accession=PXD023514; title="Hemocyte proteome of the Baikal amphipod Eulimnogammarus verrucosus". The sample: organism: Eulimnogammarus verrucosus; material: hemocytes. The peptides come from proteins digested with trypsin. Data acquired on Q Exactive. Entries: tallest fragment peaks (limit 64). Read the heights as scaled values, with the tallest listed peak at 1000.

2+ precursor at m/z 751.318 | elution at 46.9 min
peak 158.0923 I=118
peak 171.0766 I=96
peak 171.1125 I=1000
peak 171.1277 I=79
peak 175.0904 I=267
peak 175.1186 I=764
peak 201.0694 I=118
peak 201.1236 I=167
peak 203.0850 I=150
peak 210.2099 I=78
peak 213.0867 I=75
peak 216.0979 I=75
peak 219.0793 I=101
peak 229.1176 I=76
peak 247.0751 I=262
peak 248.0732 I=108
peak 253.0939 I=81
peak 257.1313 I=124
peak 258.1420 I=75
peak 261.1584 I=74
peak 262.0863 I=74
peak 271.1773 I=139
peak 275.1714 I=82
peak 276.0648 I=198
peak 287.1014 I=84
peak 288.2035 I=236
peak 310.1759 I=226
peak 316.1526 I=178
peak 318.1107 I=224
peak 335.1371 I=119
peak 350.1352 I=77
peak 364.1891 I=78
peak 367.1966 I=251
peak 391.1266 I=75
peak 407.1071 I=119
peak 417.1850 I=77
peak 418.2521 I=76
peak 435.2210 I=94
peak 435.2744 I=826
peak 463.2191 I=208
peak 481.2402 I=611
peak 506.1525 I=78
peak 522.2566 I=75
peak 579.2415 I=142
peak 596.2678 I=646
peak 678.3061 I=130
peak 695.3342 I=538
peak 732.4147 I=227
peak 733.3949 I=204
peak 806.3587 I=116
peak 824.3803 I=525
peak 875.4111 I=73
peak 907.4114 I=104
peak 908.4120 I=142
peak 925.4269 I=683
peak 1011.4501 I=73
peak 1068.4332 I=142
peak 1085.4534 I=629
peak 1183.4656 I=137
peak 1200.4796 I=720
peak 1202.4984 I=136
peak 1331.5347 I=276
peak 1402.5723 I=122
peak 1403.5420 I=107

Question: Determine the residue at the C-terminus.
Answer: Lysine, written K.

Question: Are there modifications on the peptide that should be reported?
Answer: Yes - carbamidomethylation on C5.

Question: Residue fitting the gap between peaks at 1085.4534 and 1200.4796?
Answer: The gap is 115.0262, which matches aspartate (D), residue mass 115.0269.

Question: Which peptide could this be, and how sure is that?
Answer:
1. VAMDC[+57.0215]TEVDNGYK [99%]

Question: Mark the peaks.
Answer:
ion	m/z
y2 +YK	310.1759
y3 +G	367.1966
y4 +N	481.2402
y5 +D	596.2678
y6 +V	695.3342
y7 +E	824.3803
y8 +T	925.4269
y8^2+	463.2191
y9 +C[+57.0215]	1085.4534
y10 +D	1200.4796
y11 +M	1331.5347
y12 +A	1402.5723
b2 +VA	171.1125
b4 +MD	417.1850
y5-NH3	579.2415
y6-NH3	678.3061
y7-H2O	806.3587
y8-H2O	907.4114
y8-NH3	908.4120
y9-NH3	1068.4332
y10-NH3	1183.4656
AM-CO internal	175.0904
EV-CO internal	201.1236
AM internal	203.0850
MD-CO internal	219.0793
EV internal	229.1176
MD internal	247.0751
C[+57.0215]T internal	262.0863
DC[+57.0215] internal	276.0648
AMD internal	318.1107
NGY internal	335.1371
C[+57.0215]TE internal	391.1266
MDC[+57.0215] internal	407.1071
DC[+57.0215]TE internal	506.1525